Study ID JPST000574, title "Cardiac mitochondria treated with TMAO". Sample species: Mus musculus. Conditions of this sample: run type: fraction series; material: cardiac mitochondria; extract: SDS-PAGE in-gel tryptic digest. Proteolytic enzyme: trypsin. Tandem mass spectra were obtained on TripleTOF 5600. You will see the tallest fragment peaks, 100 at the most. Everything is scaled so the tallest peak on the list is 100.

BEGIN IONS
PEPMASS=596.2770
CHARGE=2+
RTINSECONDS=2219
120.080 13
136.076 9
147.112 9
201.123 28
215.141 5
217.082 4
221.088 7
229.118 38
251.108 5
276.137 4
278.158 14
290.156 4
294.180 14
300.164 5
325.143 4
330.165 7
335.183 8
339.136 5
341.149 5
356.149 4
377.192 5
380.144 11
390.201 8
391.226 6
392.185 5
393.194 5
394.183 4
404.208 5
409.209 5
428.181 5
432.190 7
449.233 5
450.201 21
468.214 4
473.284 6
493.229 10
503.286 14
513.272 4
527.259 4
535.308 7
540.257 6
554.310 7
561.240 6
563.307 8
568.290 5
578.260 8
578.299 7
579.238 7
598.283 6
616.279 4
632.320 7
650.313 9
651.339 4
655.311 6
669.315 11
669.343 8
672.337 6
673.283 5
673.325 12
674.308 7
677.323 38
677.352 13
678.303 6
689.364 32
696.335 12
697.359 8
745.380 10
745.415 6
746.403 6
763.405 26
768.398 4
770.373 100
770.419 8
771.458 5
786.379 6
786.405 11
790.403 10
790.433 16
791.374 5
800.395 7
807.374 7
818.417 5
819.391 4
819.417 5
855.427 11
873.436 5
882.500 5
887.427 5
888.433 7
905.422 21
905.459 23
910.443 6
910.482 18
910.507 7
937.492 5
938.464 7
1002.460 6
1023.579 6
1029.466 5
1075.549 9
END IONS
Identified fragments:
294.18	y2
120.08	immonium F
696.34	y6
136.08	immonium Y
147.11	y1
807.37	y7-NH3
221.09	b2
540.26	y4
409.21	y3
392.19	y3-NH3
Shortlist:
  YGFQGVMDFK: 90%
Calculated mass: 1190.5430 Da
Mass error: -3.0 ppm
Share of listed intensity explained: 9%
Cleavages seen: 6 of 9
Source protein: Phytanoyl-CoA dioxygenase, peroxisomal (Phyh, O35386)
Protein's organism: Mus musculus
Observed mass: 1190.539 Da
Residues whose order the peaks leave open: Y1-G2, F3-Q4, G5-V6